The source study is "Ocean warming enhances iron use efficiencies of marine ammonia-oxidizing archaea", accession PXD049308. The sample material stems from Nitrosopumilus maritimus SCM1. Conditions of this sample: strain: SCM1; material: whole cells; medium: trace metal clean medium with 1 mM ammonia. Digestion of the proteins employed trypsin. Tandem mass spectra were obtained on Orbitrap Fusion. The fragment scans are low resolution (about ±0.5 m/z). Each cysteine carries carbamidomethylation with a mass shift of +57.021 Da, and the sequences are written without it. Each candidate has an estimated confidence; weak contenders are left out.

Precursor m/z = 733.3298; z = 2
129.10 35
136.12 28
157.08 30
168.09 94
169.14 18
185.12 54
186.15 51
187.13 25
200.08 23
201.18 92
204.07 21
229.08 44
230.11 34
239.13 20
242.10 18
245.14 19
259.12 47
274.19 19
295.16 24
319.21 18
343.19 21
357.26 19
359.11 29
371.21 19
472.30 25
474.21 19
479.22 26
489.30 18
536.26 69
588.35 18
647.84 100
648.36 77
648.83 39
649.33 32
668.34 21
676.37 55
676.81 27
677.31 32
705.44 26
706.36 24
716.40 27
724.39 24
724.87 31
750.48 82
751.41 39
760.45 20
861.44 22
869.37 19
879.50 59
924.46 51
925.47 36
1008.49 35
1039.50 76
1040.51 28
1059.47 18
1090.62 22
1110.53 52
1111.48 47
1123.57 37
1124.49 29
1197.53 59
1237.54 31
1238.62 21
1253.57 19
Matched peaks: 274.19 y2 +VR, 536.26 y4 +DM[+15.9949], 750.48 y6 +TI, 879.50 y7 +E, 1008.49 y8 +E, 1123.57 y9 +D, 1237.54 y10 +N, 229.08 b2 +DL, 343.19 b3 +N, 716.40 b6 +DEE, 157.08 y1-H2O, 861.44 y7-H2O, 201.18 a2, 724.39 precursor-H2O 2+, 751.41 y6 isotope, 1124.49 y9 isotope, 1238.62 y10 isotope
Matches: {"DLNDEETIDM[+15.9949]VR": "confident, 99%"}
Error: +3.3 ppm
Protein: Amidophosphoribosyltransferase (purF, A9A5G6)
Taxon: Nitrosopumilus maritimus
Measured neutral mass: 1464.645 Da